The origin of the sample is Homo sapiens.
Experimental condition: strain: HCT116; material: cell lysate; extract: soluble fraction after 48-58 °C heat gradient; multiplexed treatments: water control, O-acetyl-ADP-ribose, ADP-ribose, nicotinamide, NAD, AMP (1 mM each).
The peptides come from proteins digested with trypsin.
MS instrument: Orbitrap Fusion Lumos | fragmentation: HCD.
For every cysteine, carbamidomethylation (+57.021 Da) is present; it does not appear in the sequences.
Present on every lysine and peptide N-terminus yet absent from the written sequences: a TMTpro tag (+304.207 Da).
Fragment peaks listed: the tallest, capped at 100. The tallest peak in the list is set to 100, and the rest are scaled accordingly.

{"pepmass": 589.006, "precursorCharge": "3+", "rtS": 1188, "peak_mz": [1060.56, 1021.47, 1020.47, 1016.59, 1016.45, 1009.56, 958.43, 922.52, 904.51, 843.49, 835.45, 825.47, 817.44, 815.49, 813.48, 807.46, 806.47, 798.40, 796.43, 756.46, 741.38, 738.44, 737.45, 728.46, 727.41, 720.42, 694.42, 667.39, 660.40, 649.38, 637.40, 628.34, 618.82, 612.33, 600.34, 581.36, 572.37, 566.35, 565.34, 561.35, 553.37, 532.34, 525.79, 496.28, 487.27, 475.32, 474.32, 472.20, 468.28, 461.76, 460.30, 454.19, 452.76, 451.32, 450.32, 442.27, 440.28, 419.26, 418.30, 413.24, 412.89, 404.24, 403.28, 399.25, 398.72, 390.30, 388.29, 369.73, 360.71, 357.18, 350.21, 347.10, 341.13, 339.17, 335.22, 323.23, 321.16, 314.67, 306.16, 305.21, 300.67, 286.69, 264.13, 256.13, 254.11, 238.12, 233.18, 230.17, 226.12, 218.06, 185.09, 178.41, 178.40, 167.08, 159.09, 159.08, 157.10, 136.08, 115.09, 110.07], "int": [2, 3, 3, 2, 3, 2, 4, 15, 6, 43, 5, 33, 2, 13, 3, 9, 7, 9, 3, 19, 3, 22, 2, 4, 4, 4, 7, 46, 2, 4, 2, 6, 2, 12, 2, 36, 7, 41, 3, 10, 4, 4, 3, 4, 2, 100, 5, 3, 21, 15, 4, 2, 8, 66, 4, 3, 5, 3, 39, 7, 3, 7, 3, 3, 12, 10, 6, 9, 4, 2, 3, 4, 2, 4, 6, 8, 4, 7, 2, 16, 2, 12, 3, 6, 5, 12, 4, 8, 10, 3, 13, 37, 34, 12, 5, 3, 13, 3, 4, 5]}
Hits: {"IGPPSSPSATDK": "99%"}
Modified residues: only the fixed ones
Elemental formula: C65[13C]14H131N15[15N]4O25
Calculated mass: 1763.9915 Da
Matched intensity: 58%
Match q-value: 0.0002
Species: Homo sapiens
Observed mass: 1763.996 Da
Peak labels: int PS-28 157.10 | int SA 159.08 | int PS-18 167.08 | int PS 185.09 | int PSA-18 238.12 | int PSA 256.13 | tag ion 305.21 | int GPPS 339.17 | int PSAT 357.18 | y(4)-18^2 360.71 | a(1) 390.30 | b(1) 418.30 | y(1) 451.32 | y(6)-18^2 452.76 | y(6)^2 461.76 | int PSATD 472.20 | b(2) 475.32 | y(2) 566.35 | b(3) 572.37 | y(3)-18 649.38 | y(3) 667.39 | y(4)-18 720.42 | a(5) 728.46 | y(4) 738.44 | b(5) 756.46 | y(5)-18 807.46 | a(6) 815.49 | y(5) 825.47 | b(6) 843.49 | y(6)-18 904.51 | y(6) 922.52 | y(7) 1009.56